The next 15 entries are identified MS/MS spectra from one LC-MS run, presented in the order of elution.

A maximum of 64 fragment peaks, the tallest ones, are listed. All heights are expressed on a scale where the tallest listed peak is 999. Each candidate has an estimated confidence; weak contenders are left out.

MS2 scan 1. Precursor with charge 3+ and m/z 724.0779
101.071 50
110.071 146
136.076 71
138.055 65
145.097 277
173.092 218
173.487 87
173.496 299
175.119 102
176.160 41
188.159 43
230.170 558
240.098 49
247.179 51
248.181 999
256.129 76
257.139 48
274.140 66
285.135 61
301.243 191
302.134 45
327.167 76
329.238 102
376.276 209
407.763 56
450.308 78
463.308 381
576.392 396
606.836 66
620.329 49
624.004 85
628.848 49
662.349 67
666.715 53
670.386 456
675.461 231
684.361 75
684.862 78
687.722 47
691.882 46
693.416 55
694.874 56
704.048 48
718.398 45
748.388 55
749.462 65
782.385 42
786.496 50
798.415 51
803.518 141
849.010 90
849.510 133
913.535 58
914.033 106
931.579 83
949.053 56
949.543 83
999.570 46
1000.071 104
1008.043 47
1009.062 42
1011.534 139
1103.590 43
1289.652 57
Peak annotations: 101.071: Imm-Q; 110.071: Imm-H; 230.170: whole tag; 302.134: internal TAE; 376.276: y1+; 463.308: y2+; 576.392: y3+; 620.329: b10++; 675.461: y4+; 684.361: b11++; 684.862: b11++ 13C; 718.398: precursor-NH3+++; 748.388: b12++; 786.496: y5-NH3+; 803.518: y5+; 931.579: y6+
Sequence: (tmt)-TATAEAQSLHQQVLSK(tmt)
Certainty: 90%
Calculated monoisotopic mass: 2169.2159 Da | Stretches of unproven order: T1-H10

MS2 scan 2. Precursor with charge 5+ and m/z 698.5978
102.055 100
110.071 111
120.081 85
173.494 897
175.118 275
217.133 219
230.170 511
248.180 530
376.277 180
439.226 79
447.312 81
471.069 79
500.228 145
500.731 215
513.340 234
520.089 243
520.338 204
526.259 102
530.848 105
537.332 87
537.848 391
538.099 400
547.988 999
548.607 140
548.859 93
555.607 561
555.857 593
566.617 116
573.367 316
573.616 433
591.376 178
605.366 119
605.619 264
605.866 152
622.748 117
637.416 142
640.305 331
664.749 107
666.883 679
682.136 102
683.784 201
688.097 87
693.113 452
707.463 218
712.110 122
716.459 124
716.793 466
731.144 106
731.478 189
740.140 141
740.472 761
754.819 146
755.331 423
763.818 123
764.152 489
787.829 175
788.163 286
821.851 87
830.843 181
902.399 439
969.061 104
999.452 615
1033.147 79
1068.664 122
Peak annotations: 102.055: Imm-E; 120.081: Imm-F; 175.118: y1+; 230.170: whole tag; 439.226: y3+; 500.228: y8++; 526.259: y4+; 640.305: y5+; 693.113: b11+++; 716.793: b12+++; 740.472: b13+++; 755.331: y6+; 764.152: b14+++; 787.829: b15+++; 788.163: b15+++ 13C; 830.843: b16+++; 902.399: y7+; 999.452: y8+
Sequence: (tmt)-K(tmt)QSPPK(tmt)K(tmt)PTPAAAAAEPFDNSTYR
Certainty: 98%
Calculated monoisotopic mass: 3487.9599 Da | Organism: Sus scrofa | Stretches of unproven order: K1-A11, T22-Y23

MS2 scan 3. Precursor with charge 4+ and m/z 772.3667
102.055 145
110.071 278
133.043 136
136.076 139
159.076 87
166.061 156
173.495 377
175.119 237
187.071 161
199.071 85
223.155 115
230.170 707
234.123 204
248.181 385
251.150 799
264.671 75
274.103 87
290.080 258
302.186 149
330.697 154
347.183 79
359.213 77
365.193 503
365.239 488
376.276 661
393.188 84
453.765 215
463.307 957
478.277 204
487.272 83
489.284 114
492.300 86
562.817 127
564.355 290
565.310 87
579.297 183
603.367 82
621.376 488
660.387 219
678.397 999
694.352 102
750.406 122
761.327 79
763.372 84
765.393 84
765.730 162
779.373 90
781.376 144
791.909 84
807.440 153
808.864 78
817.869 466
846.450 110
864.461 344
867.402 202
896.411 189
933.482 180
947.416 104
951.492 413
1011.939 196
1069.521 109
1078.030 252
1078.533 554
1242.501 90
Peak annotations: 102.055: Imm-E; 110.071: Imm-H; 133.043: Imm-C(cam); 136.076: Imm-Y; 159.076: internal GT; 187.071: internal GE; 223.155: y2-H2O++; 230.170: whole tag; 274.103: internal SGE; 290.080: internal C(cam)E; 302.186: y4-H2O++; 330.697: y5-H2O++; 365.193: internal HNL; 376.276: y1+; 463.307: y2+; 564.355: y3+; 603.367: y4-H2O+; 621.376: y4+; 660.387: y5-H2O+; 678.397: y5+; 807.440: y6+; 808.864: b12-H2O++; 817.869: b12++; 846.450: y7-H2O+; 864.461: y7+; 867.402: b13++; 933.482: y8-H2O+; 947.416: b14++; 951.492: y8+; 1011.939: b15++
Sequence: (tmt)-IHNLSESDC(cam)GEYVC(cam)EISGEGGTSK(tmt)
Certainty: 99%
Calculated monoisotopic mass: 3085.4374 Da | Stretches of unproven order: I1-Y12

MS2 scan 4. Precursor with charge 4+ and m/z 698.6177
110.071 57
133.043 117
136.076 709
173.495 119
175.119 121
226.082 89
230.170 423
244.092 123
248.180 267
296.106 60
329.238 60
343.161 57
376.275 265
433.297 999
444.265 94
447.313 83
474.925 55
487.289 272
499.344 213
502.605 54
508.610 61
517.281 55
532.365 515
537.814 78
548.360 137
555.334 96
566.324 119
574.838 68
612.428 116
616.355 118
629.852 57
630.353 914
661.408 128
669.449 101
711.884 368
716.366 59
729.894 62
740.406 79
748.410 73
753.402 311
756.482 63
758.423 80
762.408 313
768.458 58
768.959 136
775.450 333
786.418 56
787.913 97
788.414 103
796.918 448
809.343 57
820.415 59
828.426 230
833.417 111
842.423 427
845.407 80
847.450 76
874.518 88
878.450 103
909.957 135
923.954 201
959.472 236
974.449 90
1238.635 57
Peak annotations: 133.043: Imm-C(cam); 136.076: Imm-Y; 226.082: internal NE-H2O; 230.170: whole tag; 244.092: internal NE; 329.238: b1+; 343.161: internal VNE; 376.275: y1+; 433.297: y2+; 444.265: b2+; 487.289: b5++; 532.365: y3+; 537.814: b6++; 566.324: b7++; 630.353: b8++; 661.408: y4+; 711.884: b9++; 753.402: b10-H2O++; 758.423: y5-NH3+; 762.408: b10++; 775.450: y5+; 833.417: b11-H2O++; 842.423: b11++; 874.518: y6+; 923.954: b12++; 959.472: b13++
Sequence: (tmt)-VDK(tmt)GDTGQYTC(cam)YAVNEVGK(tmt)
Certainty: 99%
Calculated monoisotopic mass: 2790.4467 Da | Stretches of unproven order: K3-D5

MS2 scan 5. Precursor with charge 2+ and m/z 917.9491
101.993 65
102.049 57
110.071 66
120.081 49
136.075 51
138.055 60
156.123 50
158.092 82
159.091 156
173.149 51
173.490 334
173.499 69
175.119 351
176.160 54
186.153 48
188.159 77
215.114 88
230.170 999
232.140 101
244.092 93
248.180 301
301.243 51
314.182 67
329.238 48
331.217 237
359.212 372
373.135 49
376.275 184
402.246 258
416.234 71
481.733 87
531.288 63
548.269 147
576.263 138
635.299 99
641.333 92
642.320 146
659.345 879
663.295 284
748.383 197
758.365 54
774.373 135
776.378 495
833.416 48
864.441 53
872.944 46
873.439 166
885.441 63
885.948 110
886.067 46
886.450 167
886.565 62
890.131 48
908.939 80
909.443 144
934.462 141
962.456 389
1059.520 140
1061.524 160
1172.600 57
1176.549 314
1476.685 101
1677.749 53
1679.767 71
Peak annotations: 158.092: y1-NH3+; 159.091: Imm-W; 175.119: y1+; 215.114: y2-NH3+; 230.170: whole tag; 232.140: y2+; 244.092: internal DQ; 314.182: y3-NH3+; 331.217: a1+; 359.212: b1+; 373.135: internal DQE; 402.246: y4+; 416.234: b2+; 531.288: y5+; 548.269: a3+; 576.263: b3+; 635.299: a4+; 641.333: y6-H2O+; 642.320: y6-NH3+; 659.345: y6+; 663.295: b4+; 748.383: a5+; 758.365: b5-H2O+; 774.373: y7+; 776.378: b5+; 873.439: y8+; 908.939: precursor-H2O++; 909.443: precursor-NH3++; 934.462: a6+; 962.456: b6+; 1059.520: y9+; 1061.524: b7+; 1172.600: y10+; 1176.549: b8+; 1476.685: y13+
Sequence: (tmt)-EGC(cam)SLWVDQEAVGR
Certainty: 99%
Calculated monoisotopic mass: 1833.8882 Da | Stretches of unproven order: A11-V12

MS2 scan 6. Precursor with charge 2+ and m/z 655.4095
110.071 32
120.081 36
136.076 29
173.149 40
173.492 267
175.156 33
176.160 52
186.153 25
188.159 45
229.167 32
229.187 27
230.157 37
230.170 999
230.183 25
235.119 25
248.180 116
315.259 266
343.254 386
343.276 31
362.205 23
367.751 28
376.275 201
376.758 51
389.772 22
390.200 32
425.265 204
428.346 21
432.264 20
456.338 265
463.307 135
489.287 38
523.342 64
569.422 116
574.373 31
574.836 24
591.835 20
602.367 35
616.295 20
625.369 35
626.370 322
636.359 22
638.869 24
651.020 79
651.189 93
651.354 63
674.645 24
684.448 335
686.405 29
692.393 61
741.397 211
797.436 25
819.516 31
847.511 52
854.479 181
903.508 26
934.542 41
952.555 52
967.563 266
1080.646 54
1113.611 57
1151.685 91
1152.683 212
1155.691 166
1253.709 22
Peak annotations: 136.076: Imm-Y; 230.170: whole tag; 315.259: a1+; 343.254: b1+; 376.275: y1+; 428.346: a2+; 456.338: b2+; 463.307: y2+; 569.422: b3+; 626.370: y3+; 684.448: b4+; 741.397: y4+; 819.516: a5+; 847.511: b5+; 854.479: y5+; 934.542: b6+; 967.563: y6+
Sequence: (tmt)-ILLDYSK(tmt)
Certainty: 99%
Calculated monoisotopic mass: 1308.8059 Da | Stretches of unproven order: none

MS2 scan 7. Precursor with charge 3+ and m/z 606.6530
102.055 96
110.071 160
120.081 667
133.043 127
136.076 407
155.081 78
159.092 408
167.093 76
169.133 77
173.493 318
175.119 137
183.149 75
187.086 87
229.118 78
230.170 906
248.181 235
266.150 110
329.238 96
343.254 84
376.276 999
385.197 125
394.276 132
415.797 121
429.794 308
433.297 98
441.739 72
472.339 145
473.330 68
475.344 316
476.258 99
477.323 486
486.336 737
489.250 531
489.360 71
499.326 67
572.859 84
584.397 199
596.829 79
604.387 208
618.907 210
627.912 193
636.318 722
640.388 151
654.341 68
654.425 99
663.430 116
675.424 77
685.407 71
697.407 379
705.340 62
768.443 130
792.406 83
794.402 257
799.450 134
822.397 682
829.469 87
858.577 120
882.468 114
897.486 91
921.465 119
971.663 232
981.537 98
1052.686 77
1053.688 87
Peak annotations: 102.055: Imm-E; 120.081: Imm-F; 136.076: Imm-Y; 159.092: Imm-W; 229.118: internal VE; 230.170: whole tag; 376.276: y1+; 477.323: y2+; 489.250: b3+; 636.318: b4+; 640.388: y3+; 697.407: y4+; 768.443: y5+; 794.402: a5+; 822.397: b5+; 897.486: y6+; 921.465: b6+
Sequence: (tmt)-GSDFWVEAGYTK(tmt)
Certainty: 99%
Calculated monoisotopic mass: 1816.9401 Da | Stretches of unproven order: G1-D3

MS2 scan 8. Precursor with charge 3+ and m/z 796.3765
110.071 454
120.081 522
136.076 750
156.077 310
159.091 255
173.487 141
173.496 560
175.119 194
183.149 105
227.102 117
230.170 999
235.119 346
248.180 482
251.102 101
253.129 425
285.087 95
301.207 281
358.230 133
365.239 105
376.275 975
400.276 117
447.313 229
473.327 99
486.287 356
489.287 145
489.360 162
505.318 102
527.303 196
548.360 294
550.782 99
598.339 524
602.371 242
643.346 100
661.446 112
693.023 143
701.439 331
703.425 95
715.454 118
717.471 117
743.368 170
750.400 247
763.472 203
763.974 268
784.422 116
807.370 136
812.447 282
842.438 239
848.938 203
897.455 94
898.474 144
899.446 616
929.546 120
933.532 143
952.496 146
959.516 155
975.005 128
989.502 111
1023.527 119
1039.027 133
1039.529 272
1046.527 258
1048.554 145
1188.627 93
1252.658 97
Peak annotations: 120.081: Imm-F; 136.076: Imm-Y; 159.091: Imm-W; 175.119: y1+; 230.170: whole tag; 301.207: b1+; 527.303: b3+; 598.339: b4+; 743.368: y6-CH4SO+; 784.422: b5+; 807.370: y6+; 842.438: y7-CH4SO+; 899.446: b6+; 989.502: y8-CH4SO+; 1046.527: y9-CH4SO+
Sequence: (tmt)-APEAWDYSQGFVNEEM(ox)IR
Certainty: 90%
Calculated monoisotopic mass: 2386.1103 Da | Stretches of unproven order: P2-E3, Y7-V12, N13-I17

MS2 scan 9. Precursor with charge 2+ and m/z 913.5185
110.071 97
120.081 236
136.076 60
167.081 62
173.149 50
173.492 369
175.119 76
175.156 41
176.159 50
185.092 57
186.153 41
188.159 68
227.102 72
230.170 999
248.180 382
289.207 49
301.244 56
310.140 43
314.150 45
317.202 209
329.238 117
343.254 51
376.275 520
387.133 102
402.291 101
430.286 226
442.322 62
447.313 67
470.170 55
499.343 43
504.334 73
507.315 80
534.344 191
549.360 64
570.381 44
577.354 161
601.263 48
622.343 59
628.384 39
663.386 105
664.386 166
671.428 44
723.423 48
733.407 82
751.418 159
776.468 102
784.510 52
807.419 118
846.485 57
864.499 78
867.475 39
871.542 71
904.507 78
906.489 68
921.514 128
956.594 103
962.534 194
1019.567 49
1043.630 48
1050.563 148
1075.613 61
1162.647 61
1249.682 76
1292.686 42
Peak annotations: 120.081: Imm-F; 230.170: whole tag; 289.207: a1+; 317.202: b1+; 376.275: y1+; 402.291: a2+; 430.286: b2+; 447.313: y2+; 534.344: y3+; 549.360: a3+; 577.354: b3+; 663.386: y4+; 664.386: b4+; 723.423: a5+; 733.407: b5-H2O+; 751.418: b5+; 776.468: y5+; 846.485: b6-H2O+; 864.499: b6+; 904.507: precursor-H2O++; 962.534: y7+; 1050.563: b8+; 1075.613: y8+; 1162.647: y9+; 1249.682: y10+; 1292.686: b10+
Sequence: (tmt)-SLFSSIGEIESAK(tmt)
Certainty: 99%
Calculated monoisotopic mass: 1825.0239 Da | Organism: Sus scrofa | Stretches of unproven order: G7-E8
Likely interfering peptide: (tmt)-TNFSQVLWMDK(tmt) (2+, m/z 914.00): 622.343: y3+; 807.419: b5+; 906.489: b6+; 1019.567: b7+

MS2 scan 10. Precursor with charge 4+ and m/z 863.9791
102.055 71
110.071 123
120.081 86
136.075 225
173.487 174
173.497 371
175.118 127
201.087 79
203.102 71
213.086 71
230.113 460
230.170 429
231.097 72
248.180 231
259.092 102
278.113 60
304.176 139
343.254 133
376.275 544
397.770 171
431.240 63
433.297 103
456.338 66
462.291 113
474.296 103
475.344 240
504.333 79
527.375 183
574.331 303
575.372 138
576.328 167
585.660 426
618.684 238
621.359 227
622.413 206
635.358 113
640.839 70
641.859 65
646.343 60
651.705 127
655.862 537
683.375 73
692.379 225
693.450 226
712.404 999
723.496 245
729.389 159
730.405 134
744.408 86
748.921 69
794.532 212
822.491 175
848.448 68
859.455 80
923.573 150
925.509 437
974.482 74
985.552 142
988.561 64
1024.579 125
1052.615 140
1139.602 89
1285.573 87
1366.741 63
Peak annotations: 102.055: Imm-E; 110.071: Imm-H; 136.075: Imm-Y; 175.118: y1+; 230.170: whole tag; 431.240: internal PPHV; 574.331: b6++; 585.660: b11+++; 618.684: b12+++; 651.705: b13+++; 655.862: b7++; 712.404: b8++; 729.389: y6+; 925.509: y8+; 1024.579: y9+; 1139.602: y10+
Sequence: (tmt)-K(tmt)VTAC(cam)EYLPPHVVVYVDVPVPEIQSR
Certainty: 90%
Calculated monoisotopic mass: 3451.8943 Da | Stretches of unproven order: K1-E6, P9-H11, V14-V16, P19-V20, P21-S25

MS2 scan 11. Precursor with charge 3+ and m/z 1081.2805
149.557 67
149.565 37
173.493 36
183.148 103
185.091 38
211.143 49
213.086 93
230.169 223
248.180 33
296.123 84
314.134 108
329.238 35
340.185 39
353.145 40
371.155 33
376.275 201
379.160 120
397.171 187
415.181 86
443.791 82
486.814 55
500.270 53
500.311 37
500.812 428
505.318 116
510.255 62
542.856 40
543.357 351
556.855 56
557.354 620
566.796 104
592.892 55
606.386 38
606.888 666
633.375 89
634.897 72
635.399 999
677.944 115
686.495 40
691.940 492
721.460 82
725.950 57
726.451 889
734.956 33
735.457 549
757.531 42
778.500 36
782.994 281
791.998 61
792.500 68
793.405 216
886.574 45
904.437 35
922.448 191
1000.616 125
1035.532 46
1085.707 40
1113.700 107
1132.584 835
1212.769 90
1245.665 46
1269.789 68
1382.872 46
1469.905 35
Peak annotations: 183.148: internal LP-CO; 185.091: internal PD-CO; 211.143: internal LP; 213.086: internal PD; 230.169: whole tag; 296.123: internal PDT-H2O; 314.134: internal PDT; 329.238: b1+; 340.185: internal PIE; 376.275: y1+; 415.181: internal PDTT; 443.791: b4++; 500.812: b5++; 505.318: y2+; 557.354: b6++; 566.796: y7++; 606.888: b7++; 633.375: y3+; 635.399: b8++; 686.495: b2+; 691.940: b9++; 726.451: b10-H2O++; 735.457: b10++; 757.531: b3+; 782.994: b11-H2O++; 791.998: b11++; 792.500: b11++ 13C; 793.405: y4+; 886.574: b4+; 904.437: y5-H2O+; 922.448: y5+; 1000.616: b5+; 1035.532: y6+; 1085.707: a6+; 1113.700: b6+; 1132.584: y7+; 1212.769: b7+; 1245.665: y8+; 1269.789: b8+; 1382.872: b9+; 1469.905: b10+
Sequence: (tmt)-VK(tmt)AENIVGLSLPDTTIPIEC(cam)QEK(tmt)
Certainty: 99%
Calculated monoisotopic mass: 3240.8248 Da | Stretches of unproven order: P12-T15

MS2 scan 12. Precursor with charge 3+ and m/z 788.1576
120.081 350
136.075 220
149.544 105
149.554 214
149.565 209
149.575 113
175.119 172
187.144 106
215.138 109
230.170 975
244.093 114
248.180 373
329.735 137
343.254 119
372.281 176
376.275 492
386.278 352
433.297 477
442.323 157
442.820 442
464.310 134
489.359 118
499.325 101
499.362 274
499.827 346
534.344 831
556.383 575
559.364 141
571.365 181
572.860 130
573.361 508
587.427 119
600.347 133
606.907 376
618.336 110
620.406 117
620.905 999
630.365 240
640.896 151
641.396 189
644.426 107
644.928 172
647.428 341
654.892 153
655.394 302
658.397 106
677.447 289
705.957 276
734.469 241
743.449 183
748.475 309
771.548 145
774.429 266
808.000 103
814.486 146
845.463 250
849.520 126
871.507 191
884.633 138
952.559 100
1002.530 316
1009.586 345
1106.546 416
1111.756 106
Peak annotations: 120.081: Imm-F; 187.144: internal TI-CO; 215.138: internal TI; 230.170: whole tag; 244.093: internal NE; 329.735: b2++; 376.275: y1+; 386.278: b3++; 433.297: y2+; 442.820: b4++; 499.362: b5++; 534.344: y3+; 556.383: b6++; 587.427: b1+; 620.905: b7++; 647.428: y4+; 677.447: b8++; 705.957: b9++; 734.469: b10++; 748.475: y5+; 771.548: b3+; 808.000: b11++; 849.520: b12-H2O++; 884.633: b4+; 952.559: y7+; 1009.586: y8+; 1111.756: b6+
Sequence: (tmt)-K(tmt)ALLLNELGGFTITGK(tmt)
Certainty: 99%
Calculated monoisotopic mass: 2361.4604 Da | Stretches of unproven order: none

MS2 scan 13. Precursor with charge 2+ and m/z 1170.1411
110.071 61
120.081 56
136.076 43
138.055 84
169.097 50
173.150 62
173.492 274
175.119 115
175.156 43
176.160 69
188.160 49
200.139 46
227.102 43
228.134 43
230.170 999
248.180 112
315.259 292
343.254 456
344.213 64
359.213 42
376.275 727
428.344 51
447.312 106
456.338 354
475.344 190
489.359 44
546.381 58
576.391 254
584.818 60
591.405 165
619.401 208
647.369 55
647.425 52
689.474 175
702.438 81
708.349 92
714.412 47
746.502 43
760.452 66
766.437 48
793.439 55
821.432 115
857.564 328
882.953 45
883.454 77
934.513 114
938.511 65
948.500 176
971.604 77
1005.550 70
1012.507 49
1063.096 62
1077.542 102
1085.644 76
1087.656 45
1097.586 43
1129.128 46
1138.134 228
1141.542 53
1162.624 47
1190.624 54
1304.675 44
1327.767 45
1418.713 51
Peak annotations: 136.076: Imm-Y; 169.097: internal PA; 200.139: internal IN-CO; 228.134: internal IN; 230.170: whole tag; 315.259: a1+; 343.254: b1+; 376.275: y1+; 428.344: a2+; 456.338: b2+; 475.344: y2+; 576.391: y3+; 591.405: a3+; 619.401: b3+; 689.474: y4+; 702.438: b4-CH4SO+; 766.437: b4+; 857.564: y6+; 948.500: b6-CH4SO+; 971.604: y7+; 1012.507: b6+; 1077.542: b7-CH4SO+; 1085.644: y8+; 1138.134: precursor-CH4SO++; 1141.542: b7+; 1190.624: b8-CH4SO+; 1304.675: b9-CH4SO+; 1327.767: y10+; 1418.713: b10-CH4SO+
Sequence: (tmt)-ILYM(ox)MDEINNPALTVK(tmt)
Certainty: 95%
Not ruled out: (tmt)-ILYMM(ox)DEINNPALTVK(tmt) (5%)
Positional isomers that this scan does not fully resolve.
Calculated monoisotopic mass: 2338.2682 Da | Stretches of unproven order: M5-D6, P11-A12

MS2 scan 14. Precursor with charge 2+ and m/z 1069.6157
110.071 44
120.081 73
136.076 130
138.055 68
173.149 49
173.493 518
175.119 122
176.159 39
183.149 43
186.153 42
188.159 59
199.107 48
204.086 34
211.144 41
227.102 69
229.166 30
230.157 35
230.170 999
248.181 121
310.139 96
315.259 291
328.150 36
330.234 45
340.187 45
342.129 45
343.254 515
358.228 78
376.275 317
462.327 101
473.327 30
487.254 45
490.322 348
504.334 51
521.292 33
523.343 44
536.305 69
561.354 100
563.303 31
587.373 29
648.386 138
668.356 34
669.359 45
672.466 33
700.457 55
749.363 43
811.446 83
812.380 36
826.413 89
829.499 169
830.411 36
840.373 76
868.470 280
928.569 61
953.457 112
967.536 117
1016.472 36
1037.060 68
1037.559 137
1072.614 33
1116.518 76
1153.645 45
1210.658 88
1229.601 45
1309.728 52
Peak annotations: 120.081: Imm-F; 136.076: Imm-Y; 183.149: internal PL-CO; 211.144: internal PL; 230.170: whole tag; 315.259: a1+; 340.187: internal PLE; 343.254: b1+; 376.275: y1+; 462.327: a2+; 487.254: internal FPLE; 490.322: b2+; 504.334: y2+; 561.354: y3+; 587.373: b3+; 648.386: y4+; 672.466: a4+; 700.457: b4+; 811.446: y5+; 829.499: b5+; 868.470: y6+; 928.569: b6+; 967.536: y7+; 1072.614: b8+; 1153.645: y9+; 1210.658: y10+; 1309.728: y11+
Sequence: (tmt)-IFPLEVGSVVGYSGQK(tmt)
Certainty: 99%
Calculated monoisotopic mass: 2137.2189 Da | Stretches of unproven order: none

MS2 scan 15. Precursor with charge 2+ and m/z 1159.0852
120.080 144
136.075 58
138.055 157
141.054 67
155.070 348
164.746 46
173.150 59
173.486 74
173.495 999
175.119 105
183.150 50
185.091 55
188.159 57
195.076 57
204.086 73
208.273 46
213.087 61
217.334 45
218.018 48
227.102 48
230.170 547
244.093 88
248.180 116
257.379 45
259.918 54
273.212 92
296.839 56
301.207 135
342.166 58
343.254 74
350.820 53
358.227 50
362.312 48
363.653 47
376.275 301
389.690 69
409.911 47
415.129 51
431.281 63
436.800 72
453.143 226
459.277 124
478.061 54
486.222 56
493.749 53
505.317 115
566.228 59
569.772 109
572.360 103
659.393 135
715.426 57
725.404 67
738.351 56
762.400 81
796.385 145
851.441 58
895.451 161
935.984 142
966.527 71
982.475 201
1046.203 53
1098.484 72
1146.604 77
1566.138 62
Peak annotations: 120.080: Imm-F; 175.119: y1+; 230.170: whole tag; 273.212: a1+; 301.207: b1+; 358.227: b2+; 431.281: a3+; 459.277: b3+; 572.360: b4+; 659.393: b5+; 738.351: y8+; 851.441: y9+; 982.475: y10+
Sequence: (tmt)-AGTLSITEFADMLSGSAGGFR
Certainty: 90%
Calculated monoisotopic mass: 2316.1623 Da | Stretches of unproven order: I6-D11, S14-F20

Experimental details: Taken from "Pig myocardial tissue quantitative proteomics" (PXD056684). Species: Sus scrofa domesticus. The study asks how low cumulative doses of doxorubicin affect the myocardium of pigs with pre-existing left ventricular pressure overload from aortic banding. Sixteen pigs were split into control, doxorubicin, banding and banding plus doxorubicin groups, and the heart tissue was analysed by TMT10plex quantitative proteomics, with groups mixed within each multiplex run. Recorded for this sample: strain: Large White; material: myocardial tissue. Proteins were digested with trypsin. Spectra were acquired by HCD fragmentation; the instrument was Orbitrap Fusion.